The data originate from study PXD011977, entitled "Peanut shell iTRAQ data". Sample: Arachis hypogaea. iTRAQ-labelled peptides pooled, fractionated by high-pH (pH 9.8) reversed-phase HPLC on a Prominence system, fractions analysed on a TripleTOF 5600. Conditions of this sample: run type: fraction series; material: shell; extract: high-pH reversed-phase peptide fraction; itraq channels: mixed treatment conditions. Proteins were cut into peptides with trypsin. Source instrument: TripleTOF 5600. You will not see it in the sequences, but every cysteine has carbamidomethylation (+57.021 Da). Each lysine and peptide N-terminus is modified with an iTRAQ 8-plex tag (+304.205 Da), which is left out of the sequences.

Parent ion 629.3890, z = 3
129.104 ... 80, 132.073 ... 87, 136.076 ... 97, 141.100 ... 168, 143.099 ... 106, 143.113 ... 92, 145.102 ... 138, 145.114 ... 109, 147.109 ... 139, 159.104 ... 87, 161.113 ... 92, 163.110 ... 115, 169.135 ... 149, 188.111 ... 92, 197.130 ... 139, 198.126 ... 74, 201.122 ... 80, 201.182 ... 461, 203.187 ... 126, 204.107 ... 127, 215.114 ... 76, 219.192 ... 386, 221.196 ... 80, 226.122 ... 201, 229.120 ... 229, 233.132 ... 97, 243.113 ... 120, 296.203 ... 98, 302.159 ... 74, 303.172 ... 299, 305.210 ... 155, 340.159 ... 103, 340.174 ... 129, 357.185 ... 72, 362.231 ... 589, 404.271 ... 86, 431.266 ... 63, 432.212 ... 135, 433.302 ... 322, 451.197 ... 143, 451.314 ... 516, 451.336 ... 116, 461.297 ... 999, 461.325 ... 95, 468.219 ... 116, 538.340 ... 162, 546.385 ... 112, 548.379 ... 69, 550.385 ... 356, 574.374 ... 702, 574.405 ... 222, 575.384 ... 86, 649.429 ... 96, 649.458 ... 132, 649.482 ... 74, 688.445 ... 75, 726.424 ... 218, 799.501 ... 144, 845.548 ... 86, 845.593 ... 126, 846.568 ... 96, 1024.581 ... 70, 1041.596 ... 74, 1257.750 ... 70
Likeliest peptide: GVLPQNQPVVVK (very strong)
Molecular formula: C72[13C]14H148N22[15N]2O22; Calculated mass: 1885.1610 Da; Precursor mass error: -8.4 ppm; Bond coverage: 7 of 11; Organism: Arachis hypogaea; Precursor neutral mass: 1885.145 Da
Annotated peaks: 305.210: cleaved tag, 340.159: int. PQN, 362.231: b1, 433.302: a2, 451.314: y1, 461.297: b2, 468.219: int. PQNQ, 546.385: a3, 550.385: y2, 649.458: y3, 799.501: b5, 845.593: y5, 1024.581: b7-NH3, 1041.596: b7